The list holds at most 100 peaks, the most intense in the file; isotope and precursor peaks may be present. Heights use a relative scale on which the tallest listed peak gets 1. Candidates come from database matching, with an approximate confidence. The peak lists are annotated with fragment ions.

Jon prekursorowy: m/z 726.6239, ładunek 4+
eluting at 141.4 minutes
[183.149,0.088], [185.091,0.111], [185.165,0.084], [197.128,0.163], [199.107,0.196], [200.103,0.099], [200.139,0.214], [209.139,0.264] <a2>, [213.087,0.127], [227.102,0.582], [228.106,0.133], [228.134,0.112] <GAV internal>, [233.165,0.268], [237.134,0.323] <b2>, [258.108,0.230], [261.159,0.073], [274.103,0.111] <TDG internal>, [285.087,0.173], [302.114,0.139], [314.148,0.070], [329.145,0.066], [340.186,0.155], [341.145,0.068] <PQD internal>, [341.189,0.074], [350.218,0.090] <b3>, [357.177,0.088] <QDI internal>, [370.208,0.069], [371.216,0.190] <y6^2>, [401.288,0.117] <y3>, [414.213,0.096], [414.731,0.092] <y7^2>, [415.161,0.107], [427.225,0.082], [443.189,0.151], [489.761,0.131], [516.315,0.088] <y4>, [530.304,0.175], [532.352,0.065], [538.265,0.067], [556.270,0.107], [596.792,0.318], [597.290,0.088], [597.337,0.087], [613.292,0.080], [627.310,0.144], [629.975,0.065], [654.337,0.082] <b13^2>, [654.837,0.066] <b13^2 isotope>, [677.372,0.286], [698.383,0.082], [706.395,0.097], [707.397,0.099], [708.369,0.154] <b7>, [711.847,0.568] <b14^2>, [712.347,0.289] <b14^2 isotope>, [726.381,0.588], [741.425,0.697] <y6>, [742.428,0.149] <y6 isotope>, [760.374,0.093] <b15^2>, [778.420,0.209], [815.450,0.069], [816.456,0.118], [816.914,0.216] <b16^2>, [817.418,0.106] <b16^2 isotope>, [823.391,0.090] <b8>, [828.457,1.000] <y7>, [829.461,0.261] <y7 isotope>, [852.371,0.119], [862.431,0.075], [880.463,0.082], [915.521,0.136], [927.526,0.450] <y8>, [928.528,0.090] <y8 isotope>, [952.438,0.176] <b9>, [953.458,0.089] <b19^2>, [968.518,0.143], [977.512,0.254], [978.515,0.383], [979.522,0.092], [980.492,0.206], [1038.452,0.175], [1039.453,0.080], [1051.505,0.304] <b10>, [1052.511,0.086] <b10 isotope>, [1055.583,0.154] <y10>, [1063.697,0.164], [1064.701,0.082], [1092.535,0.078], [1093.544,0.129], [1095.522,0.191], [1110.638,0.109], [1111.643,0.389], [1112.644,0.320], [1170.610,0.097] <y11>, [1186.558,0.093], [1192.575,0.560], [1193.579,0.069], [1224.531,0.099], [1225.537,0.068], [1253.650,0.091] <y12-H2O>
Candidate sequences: {"HVLATEGDEVKAGDPLTDGAVSPQDILR": 0.99}
Modifications: none; Theoretical neutral mass: 2902.4672 Da; Precursor error: -0.3 ppm; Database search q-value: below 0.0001; Source protein: DNA-directed RNA polymerase subunit beta' (rpoC, Q8KG14); Organism: Chlorobaculum tepidum; Precursor neutral mass: 2902.466 Da; Residues the ladder does not order: H1-V2, A4-G7, K11-G13, P23-Q24, I26-R28

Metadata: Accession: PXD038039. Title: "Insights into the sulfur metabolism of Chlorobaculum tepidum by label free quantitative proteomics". The origin of the sample is Chlorobaculum tepidum TLS. The sample: material: whole cell lysate; time: 20 hours post incubation. Protease: trypsin. Ions fragmented via HCD.